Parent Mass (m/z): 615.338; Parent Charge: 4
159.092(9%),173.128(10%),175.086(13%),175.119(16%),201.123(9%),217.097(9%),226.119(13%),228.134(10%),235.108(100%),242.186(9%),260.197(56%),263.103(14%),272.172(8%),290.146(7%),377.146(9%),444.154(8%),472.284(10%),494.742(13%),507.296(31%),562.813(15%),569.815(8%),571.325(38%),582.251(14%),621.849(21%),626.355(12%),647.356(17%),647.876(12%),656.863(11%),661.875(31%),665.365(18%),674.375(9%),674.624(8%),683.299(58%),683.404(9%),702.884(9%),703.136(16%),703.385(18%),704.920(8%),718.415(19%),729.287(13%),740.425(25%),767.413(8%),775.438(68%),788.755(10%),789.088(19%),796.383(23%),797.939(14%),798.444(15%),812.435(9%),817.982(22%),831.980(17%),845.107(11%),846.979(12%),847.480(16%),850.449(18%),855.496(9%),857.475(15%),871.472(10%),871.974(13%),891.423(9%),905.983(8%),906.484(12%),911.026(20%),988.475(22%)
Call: IGRSGRFGHLGIAINLITYEDR
Confidence: strong
Explained intensity: 24% | Bond coverage: 10 of 21 | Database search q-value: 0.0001 | Protein match: ATP-dependent RNA helicase me31b (me31B, P23128) | Residues: 383-404 | Species: Drosophila melanogaster | Residues whose order the peaks leave open: I1-G11, Y19-E20
Peak identities: 175.119 y1+ | 290.146 y2+ | 582.251 y4+ | 683.299 y5+ | 796.383 y6+ | 569.815 b11++ | 626.355 b12++ | 661.875 b13++ | 718.415 b14++ | 775.438 b15++ | 831.980 b16++

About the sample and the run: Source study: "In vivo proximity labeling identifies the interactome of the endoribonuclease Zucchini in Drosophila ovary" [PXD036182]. The biological material was derived from Drosophila melanogaster. Recorded for this sample: material: ovary; genotype: transgenic Zucchini-TurboID; treatment: bait: Zucchini-TurboID; extract: streptavidin-enriched biotinylated peptides. The protein sample was treated with trypsin for digestion. Precursors were fragmented using HCD; instrument: Orbitrap Eclipse.